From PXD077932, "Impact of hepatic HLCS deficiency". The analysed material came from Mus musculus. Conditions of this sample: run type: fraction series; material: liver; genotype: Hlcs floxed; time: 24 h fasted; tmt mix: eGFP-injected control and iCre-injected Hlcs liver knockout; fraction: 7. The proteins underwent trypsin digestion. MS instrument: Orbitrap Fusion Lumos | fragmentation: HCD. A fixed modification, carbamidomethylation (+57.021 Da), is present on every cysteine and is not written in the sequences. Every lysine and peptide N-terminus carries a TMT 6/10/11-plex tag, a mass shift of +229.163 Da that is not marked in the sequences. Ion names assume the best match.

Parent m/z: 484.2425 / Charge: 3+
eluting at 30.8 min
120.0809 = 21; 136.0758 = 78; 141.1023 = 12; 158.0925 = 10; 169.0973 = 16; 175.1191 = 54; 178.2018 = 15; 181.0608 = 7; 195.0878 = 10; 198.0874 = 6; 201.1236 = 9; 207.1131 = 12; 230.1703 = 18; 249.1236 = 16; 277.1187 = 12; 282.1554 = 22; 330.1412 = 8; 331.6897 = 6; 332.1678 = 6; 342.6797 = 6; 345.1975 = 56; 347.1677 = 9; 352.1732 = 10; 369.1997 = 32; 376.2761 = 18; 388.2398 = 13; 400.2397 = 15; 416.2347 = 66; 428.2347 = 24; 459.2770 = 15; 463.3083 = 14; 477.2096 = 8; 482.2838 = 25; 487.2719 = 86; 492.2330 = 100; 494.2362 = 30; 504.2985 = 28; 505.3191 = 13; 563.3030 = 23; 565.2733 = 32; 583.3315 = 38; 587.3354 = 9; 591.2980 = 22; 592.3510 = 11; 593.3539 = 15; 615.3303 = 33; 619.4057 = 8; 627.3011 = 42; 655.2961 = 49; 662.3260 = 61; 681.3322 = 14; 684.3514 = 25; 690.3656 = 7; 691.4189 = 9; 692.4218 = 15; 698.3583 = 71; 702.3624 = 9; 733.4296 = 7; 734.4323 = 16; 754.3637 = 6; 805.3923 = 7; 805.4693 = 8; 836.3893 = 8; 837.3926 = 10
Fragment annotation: immonium F at 120.08; y1-NH3 at 158.09; y1 at 175.12; whole tag at 230.17; y3-NH3 at 330.14; b1 at 345.20; y3 at 347.17; a2 at 388.24; b2 at 416.23; a3 at 459.28; y4-NH3 at 477.21; b3 at 487.27; y4 at 494.24; y5 at 565.27; a4 at 587.34; b4 at 615.33; y6 at 662.33; b5-H2O at 684.35; b5 at 702.36; y8 at 836.39
Best hit: DAAQSSPAFGDR
Certainty: almost certain, 99%
Mods: only the fixed ones
Chemical formula: C58[13C]4H96N17[15N]O22
Error: +0.4 ppm
Bonds covered: 10 of 11
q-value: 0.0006
Protein: Delta-aminolevulinic acid dehydratase (Alad, P10518)
Organism: Mus musculus
Order not fixed by the main ion series: G10-D11